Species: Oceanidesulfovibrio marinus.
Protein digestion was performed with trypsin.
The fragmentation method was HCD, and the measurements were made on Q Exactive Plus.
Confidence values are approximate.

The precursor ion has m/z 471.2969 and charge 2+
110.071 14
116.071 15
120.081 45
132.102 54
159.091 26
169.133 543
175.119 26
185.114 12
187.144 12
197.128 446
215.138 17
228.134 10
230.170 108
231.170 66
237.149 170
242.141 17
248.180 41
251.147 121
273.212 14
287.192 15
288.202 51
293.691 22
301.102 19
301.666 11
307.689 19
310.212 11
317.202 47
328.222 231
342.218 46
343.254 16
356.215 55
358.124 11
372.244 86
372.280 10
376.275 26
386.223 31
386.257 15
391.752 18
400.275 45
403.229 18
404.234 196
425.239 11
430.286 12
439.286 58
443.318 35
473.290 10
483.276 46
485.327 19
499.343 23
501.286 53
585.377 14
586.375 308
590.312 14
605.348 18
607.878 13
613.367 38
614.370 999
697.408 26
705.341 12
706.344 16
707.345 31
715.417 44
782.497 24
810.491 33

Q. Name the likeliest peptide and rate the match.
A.
  [TMT6plex]-SSPIPVL, 99%

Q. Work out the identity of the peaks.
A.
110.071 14 none
116.071 15 none
120.081 45 none
132.102 54 y1
159.091 26 none
169.133 543 none
175.119 26 none
185.114 12 none
187.144 12 none
197.128 446 none
215.138 17 none
228.134 10 none
230.170 108 intact tag
231.170 66 y2
237.149 170 none
242.141 17 none
248.180 41 none
251.147 121 none
273.212 14 none
287.192 15 none
288.202 51 none
293.691 22 none
301.102 19 none
301.666 11 none
307.689 19 none
310.212 11 y3-18
317.202 47 b1
328.222 231 y3
342.218 46 none
343.254 16 none
356.215 55 none
358.124 11 none
372.244 86 none
372.280 10 none
376.275 26 none
386.223 31 b2-18
386.257 15 none
391.752 18 none
400.275 45 none
403.229 18 none
404.234 196 b2
425.239 11 none
430.286 12 none
439.286 58 none
443.318 35 none
473.290 10 a3
483.276 46 b3-18
485.327 19 none
499.343 23 none
501.286 53 b3
585.377 14 none
586.375 308 a4
590.312 14 none
605.348 18 none
607.878 13 none
613.367 38 none
614.370 999 b4
697.408 26 none
705.341 12 none
706.344 16 none
707.345 31 none
715.417 44 none
782.497 24 a6
810.491 33 b6

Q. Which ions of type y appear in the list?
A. y1, y2 and y3.